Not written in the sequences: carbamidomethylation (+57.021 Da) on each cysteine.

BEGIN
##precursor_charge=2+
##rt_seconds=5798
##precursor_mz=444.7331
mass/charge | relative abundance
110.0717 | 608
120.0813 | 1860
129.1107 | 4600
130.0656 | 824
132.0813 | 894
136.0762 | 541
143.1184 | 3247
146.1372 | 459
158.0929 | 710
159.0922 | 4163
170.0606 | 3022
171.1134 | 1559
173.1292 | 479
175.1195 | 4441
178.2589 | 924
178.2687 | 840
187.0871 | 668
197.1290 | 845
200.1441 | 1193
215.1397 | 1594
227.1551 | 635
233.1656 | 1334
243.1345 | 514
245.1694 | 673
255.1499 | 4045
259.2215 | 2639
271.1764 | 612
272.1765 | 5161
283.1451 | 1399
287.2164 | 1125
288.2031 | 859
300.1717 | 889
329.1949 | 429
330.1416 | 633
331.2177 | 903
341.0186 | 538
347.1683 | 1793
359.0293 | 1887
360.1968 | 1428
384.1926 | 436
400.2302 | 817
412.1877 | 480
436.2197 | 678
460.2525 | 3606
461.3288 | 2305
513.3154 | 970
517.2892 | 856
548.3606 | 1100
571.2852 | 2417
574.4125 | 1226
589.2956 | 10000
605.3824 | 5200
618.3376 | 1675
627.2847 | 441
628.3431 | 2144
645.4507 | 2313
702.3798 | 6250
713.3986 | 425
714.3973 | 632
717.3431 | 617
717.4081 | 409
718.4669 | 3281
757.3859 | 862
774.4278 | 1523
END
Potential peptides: {"WLELGDR": "99%"}
Formula: C40H61N11O12; Monoisotopic mass: 887.4501 Da; Share of listed intensity explained: 36%; Protein's organism: Rhizobium etli; Measured neutral mass: 887.452 Da; Order taken from the database: G5-D6
Annotation: 158.09 y1-NH3 | 159.09 Imm-W | 175.12 y1 | 272.18 a2 | 300.17 b2 | 330.14 y3-NH3 | 347.17 y3 | 436.22 precursor-NH3 2+ | 460.25 y4 | 571.29 y5-H2O | 589.30 y5 | 702.38 y6

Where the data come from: Species sampled: Rhizobium etli CFN 42. Conditions of this sample: strain: CFN42; material: free-living cells; setting: free-living culture; time: 6 h growth; medium: minimal medium with ammonium chloride and succinate. The sample was digested using trypsin. Fragment spectra were generated by HCD and measured on LTQ.